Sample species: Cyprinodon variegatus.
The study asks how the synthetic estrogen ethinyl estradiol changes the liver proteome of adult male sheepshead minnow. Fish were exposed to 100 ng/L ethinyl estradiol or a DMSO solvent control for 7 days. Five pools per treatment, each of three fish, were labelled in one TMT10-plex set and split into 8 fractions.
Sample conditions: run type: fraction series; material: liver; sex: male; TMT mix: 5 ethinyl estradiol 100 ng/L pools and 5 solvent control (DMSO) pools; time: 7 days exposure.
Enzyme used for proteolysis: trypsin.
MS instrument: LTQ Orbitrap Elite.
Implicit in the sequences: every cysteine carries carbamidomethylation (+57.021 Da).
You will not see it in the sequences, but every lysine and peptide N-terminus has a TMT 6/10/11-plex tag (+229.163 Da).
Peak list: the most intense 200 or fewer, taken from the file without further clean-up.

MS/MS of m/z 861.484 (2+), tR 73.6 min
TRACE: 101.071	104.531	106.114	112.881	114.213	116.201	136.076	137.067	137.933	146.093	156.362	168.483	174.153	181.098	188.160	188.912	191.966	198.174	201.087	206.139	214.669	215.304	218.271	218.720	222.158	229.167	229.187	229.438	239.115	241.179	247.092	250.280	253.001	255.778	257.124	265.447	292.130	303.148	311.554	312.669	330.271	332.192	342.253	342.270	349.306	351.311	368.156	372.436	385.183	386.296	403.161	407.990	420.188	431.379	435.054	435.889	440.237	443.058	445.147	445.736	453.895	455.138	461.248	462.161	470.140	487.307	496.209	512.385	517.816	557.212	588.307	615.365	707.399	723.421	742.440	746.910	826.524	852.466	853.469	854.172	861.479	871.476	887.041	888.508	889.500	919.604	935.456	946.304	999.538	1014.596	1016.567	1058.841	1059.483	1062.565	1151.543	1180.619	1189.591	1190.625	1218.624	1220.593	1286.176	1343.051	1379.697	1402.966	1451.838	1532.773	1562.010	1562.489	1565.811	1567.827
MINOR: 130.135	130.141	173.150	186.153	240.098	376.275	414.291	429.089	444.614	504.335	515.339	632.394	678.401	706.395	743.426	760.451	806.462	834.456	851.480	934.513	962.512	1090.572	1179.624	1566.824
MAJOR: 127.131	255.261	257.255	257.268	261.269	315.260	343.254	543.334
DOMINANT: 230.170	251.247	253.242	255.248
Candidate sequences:
1) IAEYQQQQQK - 99%
Modified residues: only the fixed ones | Molecular formula: C70[13C]8H126N18[15N]2O23 | Monoisotopic mass: 1720.9514 Da | Cleavages seen: 9 of 9 | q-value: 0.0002 | Protein match: NADH dehydrogenase [ubiquinone] flavoprotein 1, mitochondrial (NDUFV1, A0A3Q2DAU1) | Position in protein: 472-481 | Species: Cyprinodon variegatus | Measured neutral mass: 1720.953 Da
Fragment annotation: intact tag 230.170, b3 543.334, tag reporter 127.131, a1 315.260, b1 343.254, b2 414.291, b5 834.456, b4 706.395, tag reporter 130.141, tag reporter 130.135, y1 376.275, b6 962.512, a3 515.339, a5 806.462, y4 760.451, y2 504.335, b7 1090.572, y3 632.394, y4-NH3 743.426, y7 1179.624, a6 934.513, a4 678.401, imm(Y) 136.076, y5 888.508, y3-NH3 615.365, y5-NH3 871.476, imm(Q) 101.071, y6 1016.567, parent^2 861.479, y9 1379.697, internal-QQQ 385.183, b8 1218.624, a2 386.296, internal-YQQ 420.188, y6-NH3 999.538, y2-NH3 487.307, y4-H2O 742.440, y7 M+1 1180.619, b4 M+1 707.399